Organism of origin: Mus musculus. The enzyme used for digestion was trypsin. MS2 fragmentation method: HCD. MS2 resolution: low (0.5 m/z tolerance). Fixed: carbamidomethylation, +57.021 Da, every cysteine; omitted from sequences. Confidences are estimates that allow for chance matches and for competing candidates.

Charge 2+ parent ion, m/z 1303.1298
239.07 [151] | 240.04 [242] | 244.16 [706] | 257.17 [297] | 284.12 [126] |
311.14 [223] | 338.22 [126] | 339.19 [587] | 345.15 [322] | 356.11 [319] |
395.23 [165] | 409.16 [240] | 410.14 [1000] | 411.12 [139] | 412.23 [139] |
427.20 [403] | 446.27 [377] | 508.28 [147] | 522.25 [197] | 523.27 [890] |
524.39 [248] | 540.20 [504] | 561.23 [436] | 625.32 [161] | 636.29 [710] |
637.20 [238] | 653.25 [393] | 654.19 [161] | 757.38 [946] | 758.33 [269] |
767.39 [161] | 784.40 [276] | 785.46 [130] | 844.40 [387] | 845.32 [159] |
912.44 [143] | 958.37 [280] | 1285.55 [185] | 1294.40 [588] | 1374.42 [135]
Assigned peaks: 244.16 (y2) | 345.15 (y3) | 446.27 (y4) | 561.23 (y5) | 757.38 (y7) | 844.40 (y8) | 958.37 (y9) | 257.17 (b2) | 356.11 (b3) | 427.20 (b4) | 540.20 (b5) | 653.25 (b6) | 784.40 (b7) | 912.44 (b8) | 239.07 (b2-H2O) | 240.04 (b2-NH3) | 338.22 (b3-H2O) | 339.19 (b3-NH3) | 409.16 (b4-H2O) | 410.14 (b4-NH3) | 522.25 (b5-H2O) | 523.27 (b5-NH3) | 636.29 (b6-NH3) | 767.39 (b7-NH3) | 625.32 (a6) | 1294.40 (prec-H2O++) | 411.12 (b4-NH3 isotope) | 524.39 (b5-NH3 isotope) | 637.20 (b6-NH3 isotope) | 654.19 (b6 isotope) | 758.33 (y7 isotope) | 785.46 (b7 isotope) | 845.32 (y8 isotope)
Call: QQVALLMQM[Oxidation]TAEESANSPVDTTPK
ID confidence: confident, 99%
Modified residues: oxidation on M9; Monoisotopic mass: 2604.2411 Da; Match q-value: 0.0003; Protein match: Ankyrin repeat domain-containing protein 11 (Ankrd11, E9Q4F7); Position in protein: 115-138; Organism: Mus musculus; Measured neutral mass: 2604.245 Da; Residues whose order the peaks leave open: M9-A15, P18-V19, P23-K24